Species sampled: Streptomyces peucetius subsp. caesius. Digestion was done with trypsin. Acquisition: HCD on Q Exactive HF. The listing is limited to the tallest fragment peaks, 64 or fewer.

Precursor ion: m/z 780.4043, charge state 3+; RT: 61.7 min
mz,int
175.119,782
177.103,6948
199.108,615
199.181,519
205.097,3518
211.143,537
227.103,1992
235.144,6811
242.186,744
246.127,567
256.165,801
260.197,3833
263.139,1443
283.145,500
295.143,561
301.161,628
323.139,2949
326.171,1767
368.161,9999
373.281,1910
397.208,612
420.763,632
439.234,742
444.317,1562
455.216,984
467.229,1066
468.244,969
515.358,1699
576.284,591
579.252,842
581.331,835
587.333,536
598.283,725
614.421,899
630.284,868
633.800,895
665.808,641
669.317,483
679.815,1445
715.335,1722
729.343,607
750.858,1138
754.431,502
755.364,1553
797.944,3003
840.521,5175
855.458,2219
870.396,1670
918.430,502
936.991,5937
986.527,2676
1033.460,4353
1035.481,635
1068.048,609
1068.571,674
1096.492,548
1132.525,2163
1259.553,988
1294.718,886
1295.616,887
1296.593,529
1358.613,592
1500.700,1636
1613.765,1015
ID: GFYVYDSGRPELDPEVAALLK - firm, 99%
Modifications: none
Formula: C108H163N25O33
Theoretical neutral mass: 2338.1845 Da
Mass error: +2.8 ppm
Share of listed intensity explained: 68%
Order not fixed by the main ion series: G1-F2, G8-R9, P10-D13, P14-E15, L20-K21
Identified fragments:
177.10: a2
199.11: int(PE-28)
205.10: b2
227.10: int(PE)
235.14: int(YV-28)
242.19: y2-18
256.17: int(AAL)
260.20: y2
263.14: int(YV)
301.16: int(SGR)
326.17: int(LDP)
368.16: b3
373.28: y3
397.21: int(PEVA)
420.76: y8^2+
439.23: a4
444.32: y4
455.22: int(PELD)
467.23: b4
468.24: int(PEVAA)
515.36: y5
581.33: int(PEVAAL)
614.42: y6
754.43: y14^2+
797.94: y15^2+
840.52: y8
855.46: y16^2+
936.99: y17^2+
986.53: y18^2+
1068.05: y19^2+
1294.72: y12